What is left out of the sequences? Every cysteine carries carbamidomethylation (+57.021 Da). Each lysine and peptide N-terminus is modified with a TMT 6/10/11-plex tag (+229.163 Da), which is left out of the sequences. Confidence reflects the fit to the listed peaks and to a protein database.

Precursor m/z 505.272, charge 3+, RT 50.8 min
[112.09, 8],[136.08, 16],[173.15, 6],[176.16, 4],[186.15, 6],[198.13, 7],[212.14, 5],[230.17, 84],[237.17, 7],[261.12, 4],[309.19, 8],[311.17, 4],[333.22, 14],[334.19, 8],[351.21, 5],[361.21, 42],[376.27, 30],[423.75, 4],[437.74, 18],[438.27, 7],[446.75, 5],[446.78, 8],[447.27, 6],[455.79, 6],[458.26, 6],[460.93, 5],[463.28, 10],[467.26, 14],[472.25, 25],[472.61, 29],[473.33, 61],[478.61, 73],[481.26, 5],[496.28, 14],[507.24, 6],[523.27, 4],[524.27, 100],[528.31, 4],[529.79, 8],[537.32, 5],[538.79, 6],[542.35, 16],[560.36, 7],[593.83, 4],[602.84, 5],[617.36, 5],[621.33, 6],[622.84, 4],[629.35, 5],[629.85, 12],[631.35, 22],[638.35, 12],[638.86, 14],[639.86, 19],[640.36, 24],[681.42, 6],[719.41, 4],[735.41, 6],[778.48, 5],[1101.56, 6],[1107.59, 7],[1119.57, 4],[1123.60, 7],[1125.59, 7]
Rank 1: MYPPRS[Phospho]PK
Probability: 99%
Other possibilities: n/a
Explained intensity: 55% | Backbone bonds with an ion: 6 of 7 | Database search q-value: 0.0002 | Species: Homo sapiens | Observed mass: 1512.794 Da
Identified fragments: 524.27 [b2+]; 230.17 [intact tag]; 473.33 [y2+]; 361.21 [b1+]; 376.27 [y1+]; 472.61 [precursor-H3PO4+++]; 472.25 [b6-H3PO4++]; 437.74 [b5++]; 542.35 [y3-H3PO4+]; 136.08 [Imm-Y]; 496.28 [a2+]; 333.22 [a1+]; 112.09 [Imm-R-NH3]; 446.78 [y6-H3PO4++]; 237.17 [y2++]; 621.33 [b3+]; 351.21 [int(PPR)]; 528.31 [y7-H3PO4++]; 261.12 [int(YP)]

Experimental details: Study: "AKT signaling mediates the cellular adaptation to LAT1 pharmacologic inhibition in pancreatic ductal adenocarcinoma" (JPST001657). The sample originates from Homo sapiens. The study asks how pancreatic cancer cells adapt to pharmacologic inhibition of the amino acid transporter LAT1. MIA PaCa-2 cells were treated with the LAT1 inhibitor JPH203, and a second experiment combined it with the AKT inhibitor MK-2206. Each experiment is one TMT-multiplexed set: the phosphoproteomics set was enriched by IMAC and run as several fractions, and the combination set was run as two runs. The sample was digested using trypsin. Spectrometer: Q Exactive.